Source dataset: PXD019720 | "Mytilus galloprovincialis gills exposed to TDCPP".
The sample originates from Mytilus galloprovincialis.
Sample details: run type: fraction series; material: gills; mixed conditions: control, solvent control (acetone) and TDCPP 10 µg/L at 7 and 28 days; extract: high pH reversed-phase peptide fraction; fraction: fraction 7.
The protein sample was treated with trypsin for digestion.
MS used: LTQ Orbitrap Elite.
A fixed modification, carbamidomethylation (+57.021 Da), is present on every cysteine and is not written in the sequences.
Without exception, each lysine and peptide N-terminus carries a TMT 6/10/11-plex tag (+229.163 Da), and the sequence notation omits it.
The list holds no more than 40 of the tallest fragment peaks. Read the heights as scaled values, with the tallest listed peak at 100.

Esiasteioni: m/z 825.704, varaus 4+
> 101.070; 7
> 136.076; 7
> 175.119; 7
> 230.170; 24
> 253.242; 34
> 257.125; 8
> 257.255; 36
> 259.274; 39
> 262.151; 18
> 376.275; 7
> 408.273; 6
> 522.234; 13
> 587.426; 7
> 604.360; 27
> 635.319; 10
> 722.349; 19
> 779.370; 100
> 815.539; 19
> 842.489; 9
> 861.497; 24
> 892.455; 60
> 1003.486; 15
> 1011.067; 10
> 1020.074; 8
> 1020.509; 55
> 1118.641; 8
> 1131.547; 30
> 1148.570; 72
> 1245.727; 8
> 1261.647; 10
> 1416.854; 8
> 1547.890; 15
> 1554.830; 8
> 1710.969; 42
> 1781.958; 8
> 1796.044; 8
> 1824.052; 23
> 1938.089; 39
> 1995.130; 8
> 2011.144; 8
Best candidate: KVEKDEMYINTIQQLGSIMESR (prob. 99%)
Formula: C135[13C]12H246N33[15N]3O44S2 | Calculated monoisotopic mass: 3298.7874 Da | Explained intensity: 74% | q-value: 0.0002 | Protein match: Dynein intermediate chain 2, axonemal (MGAL_10B003073, A0A8B6HJV7) | Protein's organism: Mytilus galloprovincialis | Neutral mass: 3298.787 Da | Residues the ladder does not order: V2-E3, K4-E6, M19-E20
Ion assignments:
175.119,y1+
262.151,y2+
522.234,y4+
635.319,y5+
722.349,y6+
779.370,y7+
892.455,y8+
1020.509,y9+
1148.570,y10+
1261.647,y11+
587.426,b1+
815.539,b3+
408.273,b3++
1416.854,b6+
1547.890,b7+
1710.969,b8+
1824.052,b9+
1938.089,b10+
1020.074,b11++
1003.486,y9-NH3+
1131.547,y10-NH3+
1011.067,b11-H2O++
1554.830,b21-NH3++
257.125,internal QQ
101.070,immonium Q
136.076,immonium Y
230.170,whole tag